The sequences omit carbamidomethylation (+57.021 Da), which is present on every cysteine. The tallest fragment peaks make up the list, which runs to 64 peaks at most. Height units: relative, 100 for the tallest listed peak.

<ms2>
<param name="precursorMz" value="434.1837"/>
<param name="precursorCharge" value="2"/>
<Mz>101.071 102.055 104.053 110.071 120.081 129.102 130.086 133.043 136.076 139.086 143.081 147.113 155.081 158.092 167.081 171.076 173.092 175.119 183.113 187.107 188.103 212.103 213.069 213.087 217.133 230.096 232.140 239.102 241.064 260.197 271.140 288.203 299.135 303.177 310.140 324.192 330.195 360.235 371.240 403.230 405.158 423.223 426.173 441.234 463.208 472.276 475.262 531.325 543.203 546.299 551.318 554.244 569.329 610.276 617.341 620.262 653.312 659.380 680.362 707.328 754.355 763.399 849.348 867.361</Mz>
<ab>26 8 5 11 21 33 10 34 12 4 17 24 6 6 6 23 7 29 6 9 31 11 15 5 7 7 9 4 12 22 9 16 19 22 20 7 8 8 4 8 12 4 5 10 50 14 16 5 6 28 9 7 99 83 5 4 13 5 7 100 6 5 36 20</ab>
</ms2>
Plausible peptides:
* CPFCGAR [more likely than not]
* CPFCAGR [less likely]
Neutral mass: 866.353 Da
Interpreted peaks for the first candidate:
- 175.119: y1
- 303.177: y3
- 463.208: y4
- 610.276: y5
- 707.328: y6
- 405.158: b3
- 158.092: y1-NH3
- 133.043: a1
- 230.096: a2
- 867.361: precursor
- 120.081: imm(F)

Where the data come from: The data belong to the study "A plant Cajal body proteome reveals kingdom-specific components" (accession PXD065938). The biological source of the sample is Nicotiana benthamiana. Recorded for this sample: material: leaf nuclear fractions and isolated Cajal bodies; extract: fluorescence-activated sorted nuclei and particles, crosslink reversed; method: label-free, Orbitrap Exploris 480, top20 HCD; pooled peak list. The protease here was trypsin. Where isotope peaks gave a fragment's charge, it was converted to its singly charged m/z.